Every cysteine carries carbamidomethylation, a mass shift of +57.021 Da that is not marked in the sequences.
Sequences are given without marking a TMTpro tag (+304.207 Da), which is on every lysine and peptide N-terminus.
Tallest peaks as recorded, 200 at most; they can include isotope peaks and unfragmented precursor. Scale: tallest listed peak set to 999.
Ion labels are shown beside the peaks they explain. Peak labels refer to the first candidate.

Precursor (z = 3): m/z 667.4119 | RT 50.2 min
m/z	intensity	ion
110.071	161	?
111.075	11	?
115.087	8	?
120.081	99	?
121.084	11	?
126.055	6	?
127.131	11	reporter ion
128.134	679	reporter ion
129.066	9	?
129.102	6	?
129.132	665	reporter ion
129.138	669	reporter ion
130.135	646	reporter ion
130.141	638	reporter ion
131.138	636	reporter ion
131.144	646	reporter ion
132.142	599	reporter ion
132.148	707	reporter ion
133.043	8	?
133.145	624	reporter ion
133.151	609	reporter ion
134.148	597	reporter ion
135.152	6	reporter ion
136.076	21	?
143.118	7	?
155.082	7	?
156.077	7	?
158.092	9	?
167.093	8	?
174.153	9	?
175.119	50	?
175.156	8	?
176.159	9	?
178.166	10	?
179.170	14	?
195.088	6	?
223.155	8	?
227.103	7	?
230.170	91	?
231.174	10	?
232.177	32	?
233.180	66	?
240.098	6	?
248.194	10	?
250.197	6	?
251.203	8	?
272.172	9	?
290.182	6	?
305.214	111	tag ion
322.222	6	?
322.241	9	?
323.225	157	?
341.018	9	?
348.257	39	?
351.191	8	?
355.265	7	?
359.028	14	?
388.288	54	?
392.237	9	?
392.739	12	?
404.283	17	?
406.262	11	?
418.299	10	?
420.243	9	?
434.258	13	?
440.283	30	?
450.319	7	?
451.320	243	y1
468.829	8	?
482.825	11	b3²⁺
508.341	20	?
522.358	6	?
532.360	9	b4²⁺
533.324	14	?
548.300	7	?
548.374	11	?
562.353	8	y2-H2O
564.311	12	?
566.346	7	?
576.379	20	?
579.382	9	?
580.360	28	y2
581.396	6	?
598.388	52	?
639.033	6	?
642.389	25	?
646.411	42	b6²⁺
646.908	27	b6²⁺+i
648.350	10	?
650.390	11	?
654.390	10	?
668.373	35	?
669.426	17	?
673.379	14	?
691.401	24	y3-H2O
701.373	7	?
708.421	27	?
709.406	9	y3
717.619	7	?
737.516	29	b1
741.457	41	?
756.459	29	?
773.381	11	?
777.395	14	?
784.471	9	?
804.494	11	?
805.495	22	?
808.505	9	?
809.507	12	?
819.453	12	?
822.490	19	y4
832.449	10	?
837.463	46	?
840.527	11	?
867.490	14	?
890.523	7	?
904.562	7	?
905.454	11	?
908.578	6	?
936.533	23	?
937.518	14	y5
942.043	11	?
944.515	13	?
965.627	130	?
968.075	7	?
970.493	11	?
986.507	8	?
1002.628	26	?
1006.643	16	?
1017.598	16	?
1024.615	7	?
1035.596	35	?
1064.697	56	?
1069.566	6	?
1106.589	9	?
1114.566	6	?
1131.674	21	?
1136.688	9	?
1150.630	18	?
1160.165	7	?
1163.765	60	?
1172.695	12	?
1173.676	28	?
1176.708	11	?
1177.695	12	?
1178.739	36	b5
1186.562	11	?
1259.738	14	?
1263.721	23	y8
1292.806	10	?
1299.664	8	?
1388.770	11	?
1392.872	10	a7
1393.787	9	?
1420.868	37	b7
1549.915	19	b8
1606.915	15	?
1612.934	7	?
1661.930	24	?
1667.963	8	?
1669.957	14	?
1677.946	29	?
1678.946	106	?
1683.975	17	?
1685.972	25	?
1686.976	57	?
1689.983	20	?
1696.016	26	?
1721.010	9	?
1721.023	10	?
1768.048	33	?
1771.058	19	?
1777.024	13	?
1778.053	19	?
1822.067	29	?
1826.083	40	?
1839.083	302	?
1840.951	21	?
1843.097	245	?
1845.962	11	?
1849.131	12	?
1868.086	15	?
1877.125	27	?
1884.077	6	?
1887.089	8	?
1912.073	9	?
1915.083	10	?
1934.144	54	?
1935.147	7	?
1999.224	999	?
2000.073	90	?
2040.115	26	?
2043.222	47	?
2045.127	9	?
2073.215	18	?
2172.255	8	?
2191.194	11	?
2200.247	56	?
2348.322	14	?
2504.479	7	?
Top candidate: KQVVDLEEK
Probability correct: 90%
Other possibilities: none in contention
PTMs: only the fixed ones | Elemental formula: C71[13C]21H157N15[15N]6O26 | Share of listed intensity explained: 63% | Backbone bonds with an ion: 7 of 8 | Measured neutral mass: 1999.214 Da | Stretches of unproven order: Q2-V3

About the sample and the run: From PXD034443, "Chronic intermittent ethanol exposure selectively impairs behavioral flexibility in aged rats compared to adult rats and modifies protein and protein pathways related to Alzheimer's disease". The sample originates from Rattus norvegicus. Conditions of this sample: material: hippocampus; time: aged (70 weeks old at start); tmt mix: ethanol gavage and water gavage rats; fraction: 17. Protease for the digest: trypsin. Instrument of acquisition: Q Exactive HF.